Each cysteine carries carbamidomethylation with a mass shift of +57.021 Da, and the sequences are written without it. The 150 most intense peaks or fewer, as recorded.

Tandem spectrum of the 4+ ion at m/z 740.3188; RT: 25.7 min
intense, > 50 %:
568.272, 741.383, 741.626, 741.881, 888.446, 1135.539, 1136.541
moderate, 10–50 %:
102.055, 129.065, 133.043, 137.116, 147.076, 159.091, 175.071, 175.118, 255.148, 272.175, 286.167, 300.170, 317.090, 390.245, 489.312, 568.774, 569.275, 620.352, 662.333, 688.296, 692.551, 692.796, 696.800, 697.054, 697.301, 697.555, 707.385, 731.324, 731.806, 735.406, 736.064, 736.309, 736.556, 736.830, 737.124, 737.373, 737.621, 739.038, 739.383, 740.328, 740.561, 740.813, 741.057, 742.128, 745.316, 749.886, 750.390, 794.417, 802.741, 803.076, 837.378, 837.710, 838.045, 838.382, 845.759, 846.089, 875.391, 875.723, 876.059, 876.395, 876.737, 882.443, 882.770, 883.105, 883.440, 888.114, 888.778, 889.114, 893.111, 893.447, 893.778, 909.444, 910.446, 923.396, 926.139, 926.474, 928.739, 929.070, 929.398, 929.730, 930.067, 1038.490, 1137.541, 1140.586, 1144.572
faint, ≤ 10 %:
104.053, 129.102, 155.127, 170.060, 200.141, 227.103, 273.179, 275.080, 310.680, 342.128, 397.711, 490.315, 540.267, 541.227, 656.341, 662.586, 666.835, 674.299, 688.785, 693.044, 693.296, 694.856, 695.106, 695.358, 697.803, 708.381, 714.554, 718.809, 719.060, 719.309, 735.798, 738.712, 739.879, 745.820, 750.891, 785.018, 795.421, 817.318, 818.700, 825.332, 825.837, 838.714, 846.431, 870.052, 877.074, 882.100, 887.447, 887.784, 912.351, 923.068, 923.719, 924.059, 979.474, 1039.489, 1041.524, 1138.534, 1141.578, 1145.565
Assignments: 175.12 -> y1 +R, 390.25 -> y3 +SK, 489.31 -> y4 +V, 620.35 -> y5 +M, 310.68 -> y5(2+), 707.39 -> y6 +S, 794.42 -> y7 +S, 397.71 -> y7(2+), 909.44 -> y8 +D, 1038.49 -> y9 +E, 1135.54 -> y10 +P, 568.27 -> y10(2+), 837.38 -> y22(3+), 875.39 -> y23(3+) +N, 928.74 -> y24(3+) +C, 696.80 -> y24(4+), 175.07 -> b2 +SS, 317.09 -> b3-H2O, 147.08 -> a2, 736.06 -> p-NH3(4+), 342.13 -> int PED, 102.06 -> Imm-E, 104.05 -> Imm-M, 133.04 -> Imm-C(cam), 490.32 -> y4 isotope, 568.77 -> y10(2+) isotope, 569.28 -> y10(2+) 2nd isotope, 697.05 -> y24(4+) isotope, 697.30 -> y24(4+) 2nd isotope, 697.56 -> y24(4+) 3rd isotope, 736.31 -> p-NH3(4+) isotope, 736.56 -> p-NH3(4+) 2nd isotope, 795.42 -> y7 isotope, 837.71 -> y22(3+) isotope, 838.05 -> y22(3+) 2nd isotope, 838.38 -> y22(3+) 3rd isotope, 875.72 -> y23(3+) isotope, 876.06 -> y23(3+) 2nd isotope, 876.40 -> y23(3+) 3rd isotope, 910.45 -> y8 isotope, 929.07 -> y24(3+) isotope, 929.40 -> y24(3+) 2nd isotope, 929.73 -> y24(3+) 3rd isotope, 1039.49 -> y9 isotope, 1136.54 -> y10 isotope, 1137.54 -> y10 2nd isotope, 1138.53 -> y10 3rd isotope
Putative peptide: SSCNGTCGDREDKENIPEDSSMVSKR, 0.99
Error: -3.0 ppm
Backbone bonds with an ion: 12 of 25
Organism: Homo sapiens
Precursor neutral mass: 2957.246 Da
Order taken from the database: G5-I16, S24-K25

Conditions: Material from Homo sapiens was analysed. Conditions of this sample: extract: whole proteome; method: triplex SILAC (light/medium/heavy), basic reversed-phase fractionation, Q Exactive; silac mix: light lenalidomide 1 uM, medium lenalidomide 10 uM, heavy DMSO; fraction: 06. Proteins were subjected to digestion with trypsin. Fragmentation type: HCD.